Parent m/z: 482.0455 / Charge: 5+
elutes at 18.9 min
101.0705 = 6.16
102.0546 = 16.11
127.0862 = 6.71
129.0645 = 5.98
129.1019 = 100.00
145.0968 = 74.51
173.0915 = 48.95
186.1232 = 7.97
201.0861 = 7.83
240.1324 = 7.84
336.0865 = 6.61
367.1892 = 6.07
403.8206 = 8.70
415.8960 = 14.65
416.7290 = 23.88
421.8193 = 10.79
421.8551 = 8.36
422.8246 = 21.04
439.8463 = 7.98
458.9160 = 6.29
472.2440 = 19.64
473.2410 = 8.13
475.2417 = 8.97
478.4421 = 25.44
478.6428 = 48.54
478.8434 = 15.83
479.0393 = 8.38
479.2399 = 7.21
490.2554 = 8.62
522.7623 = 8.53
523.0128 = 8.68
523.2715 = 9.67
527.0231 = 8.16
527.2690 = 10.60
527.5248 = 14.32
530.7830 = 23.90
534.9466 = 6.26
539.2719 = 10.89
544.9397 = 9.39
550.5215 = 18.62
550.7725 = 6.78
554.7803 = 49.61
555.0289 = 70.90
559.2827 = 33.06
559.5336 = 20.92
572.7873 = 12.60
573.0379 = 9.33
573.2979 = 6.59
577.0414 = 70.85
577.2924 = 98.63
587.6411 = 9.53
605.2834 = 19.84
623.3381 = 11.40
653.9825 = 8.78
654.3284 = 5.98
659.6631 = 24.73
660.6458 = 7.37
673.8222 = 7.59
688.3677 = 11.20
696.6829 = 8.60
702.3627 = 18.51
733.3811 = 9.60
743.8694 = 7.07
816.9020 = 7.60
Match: TAEKTDKEEEGKVEVKDQQSK (0.99)
Mods: none; Elemental formula: C99H168N28O41; Intensity explained: 49%; Bond coverage: 12 of 20; Species: Homo sapiens; Residues the ladder does not order: T1-A2, T5-D6, G11-K12, V13-E14, Q18-K21
Fragment matches: 101.0705 is imm(Q) | 102.0546 is imm(E) | 129.1019 is y1-H2O+ | 145.0968 is a2+ | 173.0915 is b2+ | 367.1892 is y6++ | 415.8960 is y11+++ | 416.7290 is y7++ | 421.8193 is y18^5 | 458.9160 is y12+++ | 472.2440 is y4-H2O+ | 473.2410 is y4-NH3+ | 478.4421 is p-H2O^5 | 478.6428 is p-NH3^5 | 478.8434 is p-NH3^5 iso1 | 479.0393 is p-NH3^5 iso2 | 479.2399 is p-NH3^5 iso3 | 490.2554 is y4+ | 530.7830 is y9++ | 544.9397 is y14+++ | 587.6411 is y15+++ | 605.2834 is y5+ | 623.3381 is y11++ | 659.6631 is y17+++ | 673.8222 is b12++ | 702.3627 is y18+++ | 733.3811 is y6+ | 743.8694 is y13-NH3++ | 816.9020 is y14++

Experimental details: Derived from Homo sapiens. Peptides were generated by digestion with trypsin. MS2 fragmentation method: HCD.